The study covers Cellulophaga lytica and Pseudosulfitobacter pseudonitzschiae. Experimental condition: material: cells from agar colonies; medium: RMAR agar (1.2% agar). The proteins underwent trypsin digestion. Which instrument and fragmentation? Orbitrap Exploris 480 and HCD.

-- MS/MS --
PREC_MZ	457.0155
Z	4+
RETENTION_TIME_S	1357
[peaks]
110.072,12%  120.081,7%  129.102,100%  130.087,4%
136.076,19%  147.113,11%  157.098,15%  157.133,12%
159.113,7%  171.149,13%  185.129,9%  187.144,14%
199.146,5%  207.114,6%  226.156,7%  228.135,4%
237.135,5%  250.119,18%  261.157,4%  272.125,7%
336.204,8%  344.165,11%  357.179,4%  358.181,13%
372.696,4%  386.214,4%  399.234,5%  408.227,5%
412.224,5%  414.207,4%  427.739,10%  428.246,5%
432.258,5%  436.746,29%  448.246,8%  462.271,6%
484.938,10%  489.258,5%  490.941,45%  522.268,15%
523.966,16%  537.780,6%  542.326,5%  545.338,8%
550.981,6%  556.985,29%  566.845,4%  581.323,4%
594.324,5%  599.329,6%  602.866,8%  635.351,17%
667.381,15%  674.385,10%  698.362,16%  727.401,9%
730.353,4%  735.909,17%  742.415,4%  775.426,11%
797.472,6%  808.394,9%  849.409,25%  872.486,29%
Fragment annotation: 147.113 (y1 +K) | 432.258 (y3 +ER) | 545.338 (y4 +L) | 674.385 (y5 +E) | 775.426 (y6 +T) | 872.486 (y7 +P) | 436.746 (y7^2) | 667.381 (y11^2) | 735.909 (y12^2 +H) | 490.941 (y12^3) | 523.966 (y13^3 +V) | 556.985 (y14^3 +V) | 157.098 (b2 +GV) | 130.087 (y1-17) | 427.739 (y7-18^2) | 727.401 (y12-17^2) | 129.102 (a2) | 171.149 (int VV-28) | 199.146 (int VV) | 237.135 (int VH) | 336.204 (int VVH) | 399.234 (int LER) | 462.271 (int SFKV) | 110.072 (imm. H) | 120.081 (imm. F)
Peptide call: GVVVHSFKVPTELERK [99%]
Modifications: none
Chemical formula: C83H137N23O23
Calculated mass: 1824.0258 Da
Bond coverage: 10 of 15
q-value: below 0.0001
From protein: Polyphosphate:nucleotide phosphotransferase, PPK2 family (Celly_0138, F0RG13)
Location: 86-101